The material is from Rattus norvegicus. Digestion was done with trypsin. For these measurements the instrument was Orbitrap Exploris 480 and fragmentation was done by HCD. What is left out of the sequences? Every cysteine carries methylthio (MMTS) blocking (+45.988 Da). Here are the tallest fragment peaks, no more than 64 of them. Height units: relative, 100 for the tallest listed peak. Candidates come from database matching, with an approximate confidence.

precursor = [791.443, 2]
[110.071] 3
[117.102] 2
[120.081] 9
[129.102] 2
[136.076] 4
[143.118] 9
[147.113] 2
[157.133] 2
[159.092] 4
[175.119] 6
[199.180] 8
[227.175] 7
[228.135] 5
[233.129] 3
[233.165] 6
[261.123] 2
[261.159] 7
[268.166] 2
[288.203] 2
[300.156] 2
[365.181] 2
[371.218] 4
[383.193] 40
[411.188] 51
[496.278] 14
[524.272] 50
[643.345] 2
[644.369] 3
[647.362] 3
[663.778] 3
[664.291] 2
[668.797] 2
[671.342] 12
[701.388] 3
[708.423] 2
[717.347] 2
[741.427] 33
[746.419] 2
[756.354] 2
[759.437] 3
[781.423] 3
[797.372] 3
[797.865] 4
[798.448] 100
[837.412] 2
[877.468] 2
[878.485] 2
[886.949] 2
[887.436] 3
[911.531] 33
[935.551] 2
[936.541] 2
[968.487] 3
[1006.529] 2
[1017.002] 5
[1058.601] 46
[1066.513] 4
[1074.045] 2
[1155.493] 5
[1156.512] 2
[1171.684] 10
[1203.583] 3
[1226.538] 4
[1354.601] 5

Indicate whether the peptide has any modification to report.
Yes, as follows: cyclisation to pyroglutamate on the N-terminus.

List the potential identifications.
(pyro)-QEGIIFIGPPSTAIR
Assignment confidence: 0.90

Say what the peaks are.
120.081 Imm-F | 175.119 y1 | 199.180 int. II-CO | 227.175 int. II | 233.165 int. IF-CO | 261.159 int. IF | 268.166 int. IGP | 288.203 y2 | 300.156 int. EGI | 371.218 y7^2+ | 383.193 a4 | 411.188 b4 | 496.278 a5 | 524.272 b5 | 643.345 a6 | 644.369 y6 | 671.342 b6 | 741.427 y7 | 781.423 y8-NH3 | 798.448 y8 | 911.531 y9 | 1058.601 y10 | 1171.684 y11

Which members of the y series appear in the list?
y1, y2, y6, y7, y8, y9, y10 and y11.

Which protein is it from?
Methylcrotonoyl-CoA carboxylase subunit alpha, mitochondrial (Mccc1, Q5I0C3), residues 140 to 154.